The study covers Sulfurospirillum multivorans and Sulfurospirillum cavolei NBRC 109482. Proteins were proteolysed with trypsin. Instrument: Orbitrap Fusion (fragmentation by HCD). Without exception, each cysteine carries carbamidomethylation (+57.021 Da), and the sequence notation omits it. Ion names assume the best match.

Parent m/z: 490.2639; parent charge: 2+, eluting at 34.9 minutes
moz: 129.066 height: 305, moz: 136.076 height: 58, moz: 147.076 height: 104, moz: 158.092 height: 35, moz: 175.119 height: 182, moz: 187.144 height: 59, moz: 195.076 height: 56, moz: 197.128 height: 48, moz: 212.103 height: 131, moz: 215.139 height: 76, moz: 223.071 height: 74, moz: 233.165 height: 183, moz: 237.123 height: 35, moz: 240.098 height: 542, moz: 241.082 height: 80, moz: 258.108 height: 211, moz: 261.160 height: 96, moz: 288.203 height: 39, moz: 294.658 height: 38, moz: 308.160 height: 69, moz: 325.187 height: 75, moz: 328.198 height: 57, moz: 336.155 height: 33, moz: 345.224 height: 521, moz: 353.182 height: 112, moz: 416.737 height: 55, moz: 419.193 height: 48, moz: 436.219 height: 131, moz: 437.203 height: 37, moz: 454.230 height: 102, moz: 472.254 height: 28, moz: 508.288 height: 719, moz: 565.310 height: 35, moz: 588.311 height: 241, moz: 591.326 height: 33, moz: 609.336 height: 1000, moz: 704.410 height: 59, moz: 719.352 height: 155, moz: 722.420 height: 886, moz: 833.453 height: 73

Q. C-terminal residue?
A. R = arginine.

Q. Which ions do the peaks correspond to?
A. 175.119: y1, 288.203: y2, 345.224: y3, 508.288: y4, 609.336: y5, 722.420: y6, 258.108: b2, 158.092: y1-NH3, 328.198: y3-NH3, 591.326: y5-H2O, 704.410: y6-H2O, 833.453: y7-NH3, 416.737: y7-H2O^2, 240.098: b2-H2O, 241.082: b2-NH3, 353.182: b3-H2O, 454.230: b4-H2O, 187.144: int LT-CO, 197.128: int LT-H2O, 215.139: int LT, 136.076: immonium Y

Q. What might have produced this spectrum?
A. {"EQLTYGLR": 0.99}

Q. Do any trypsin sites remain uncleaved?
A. Count: 0.